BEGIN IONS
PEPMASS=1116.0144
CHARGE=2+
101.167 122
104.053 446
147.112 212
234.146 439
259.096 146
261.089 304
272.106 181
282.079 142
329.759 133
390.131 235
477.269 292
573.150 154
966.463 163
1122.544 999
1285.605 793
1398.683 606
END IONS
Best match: GTMEEADVLYGVTMQESGVSK
Match probability: 90%
Other possibilities: none in contention
Modified residues: none
Calculated mass: 2230.0134 Da
Error: +0.4 ppm
Source protein: Chromosome partition protein Smc (smc, P51834)
Taxon: Bacillus subtilis
Measured neutral mass: 2230.014 Da
Fragment ions: Imm-M at 104.053, y1 at 147.112, y2 at 234.146, internal-ME at 261.089, b3-H2O at 272.106, internal-MEE at 390.131, y5 at 477.269, y9 at 966.463, y11 at 1122.544, y12 at 1285.605, y13 at 1398.683

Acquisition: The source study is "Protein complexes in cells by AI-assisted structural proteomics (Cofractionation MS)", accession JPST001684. Sample origin: Bacillus subtilis subsp. subtilis str. 168. Recorded for this sample: strain: 168. Protein cleavage by trypsin. These spectra were measured on Q Exactive.